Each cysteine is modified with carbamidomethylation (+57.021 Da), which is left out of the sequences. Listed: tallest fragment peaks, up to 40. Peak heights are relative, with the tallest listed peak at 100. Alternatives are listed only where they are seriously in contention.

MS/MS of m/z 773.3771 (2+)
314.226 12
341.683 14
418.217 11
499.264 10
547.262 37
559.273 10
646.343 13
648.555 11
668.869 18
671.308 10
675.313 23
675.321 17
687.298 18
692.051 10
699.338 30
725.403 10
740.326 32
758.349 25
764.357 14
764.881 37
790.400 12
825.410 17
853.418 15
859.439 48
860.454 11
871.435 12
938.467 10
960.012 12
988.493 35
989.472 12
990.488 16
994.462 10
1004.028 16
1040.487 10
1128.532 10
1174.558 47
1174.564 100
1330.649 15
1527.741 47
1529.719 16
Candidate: NTGVWQ[Deamidated]ALQEGWR
Confidence in the match: secure, 99%
Residues the ladder does not order: N1-T2, G3-V4, G11-R13
Assigned peaks:
- y(3), 418.22
- y(4), 547.26
- y(5), 675.32
- y(7), 859.44
- y(8), 988.49
- y(9), 1174.56
- y(11), 1330.65
- b(6), 687.30
- b(7), 758.35
- b(8), 871.44
- b(10), 1128.53
- b(7)-18, 740.33
- b(8)-18, 853.42
- precursor-18^2, 764.36

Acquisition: Source species: Chryseobacterium nematophagum. Recorded for this sample: material: culture supernatant (secreted proteins); genotype: wild type; time: overnight culture; extract: TCA precipitation. The proteins underwent trypsin digestion. Spectra from timsTOF HT.